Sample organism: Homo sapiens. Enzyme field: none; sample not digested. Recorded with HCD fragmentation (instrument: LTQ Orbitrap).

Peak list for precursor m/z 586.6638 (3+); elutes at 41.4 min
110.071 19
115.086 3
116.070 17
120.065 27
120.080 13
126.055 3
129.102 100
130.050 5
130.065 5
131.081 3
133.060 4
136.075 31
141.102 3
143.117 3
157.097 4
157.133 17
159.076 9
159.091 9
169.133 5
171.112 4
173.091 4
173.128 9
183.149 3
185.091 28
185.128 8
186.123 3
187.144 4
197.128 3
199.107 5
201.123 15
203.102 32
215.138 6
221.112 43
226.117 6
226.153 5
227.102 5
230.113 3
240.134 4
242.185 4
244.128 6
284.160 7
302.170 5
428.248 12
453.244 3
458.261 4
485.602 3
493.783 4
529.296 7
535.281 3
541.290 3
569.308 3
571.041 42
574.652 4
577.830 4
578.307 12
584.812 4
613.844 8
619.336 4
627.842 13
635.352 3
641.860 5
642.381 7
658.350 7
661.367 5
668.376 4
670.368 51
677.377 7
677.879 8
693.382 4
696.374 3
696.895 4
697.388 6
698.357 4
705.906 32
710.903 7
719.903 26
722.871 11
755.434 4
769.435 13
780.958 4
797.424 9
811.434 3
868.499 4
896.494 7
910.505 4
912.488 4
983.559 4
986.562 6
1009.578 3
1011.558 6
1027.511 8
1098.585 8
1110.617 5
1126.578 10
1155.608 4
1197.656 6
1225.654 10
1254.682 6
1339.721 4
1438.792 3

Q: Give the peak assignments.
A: 120.065 y1 +T, 221.112 y2 +T, 185.128 b2 +AL, 428.248 b4 +KD, 529.296 b5 +T, 642.381 b6 +L, 986.562 b9 +TSR, 493.783 b9(2+), 577.830 b11(2+) +PA, 641.860 b12(2+) +Q, 1339.721 b13 +G, 670.368 b13(2+), 1438.792 b14 +V, 719.903 b14(2+), 769.435 b15(2+) +V, 203.102 y2-H2O, 302.170 y3-H2O, 458.261 y5-H2O, 910.505 y9-H2O, 1098.585 y11-H2O, 569.308 b11-NH3(2+), 661.367 b13-H2O(2+), 710.903 b14-H2O(2+), 157.133 a2, 453.244 internal PAQGV

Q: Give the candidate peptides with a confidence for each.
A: ALKDTLTSRPAQGVVTT
Match probability: 0.99
Alternative assignments: none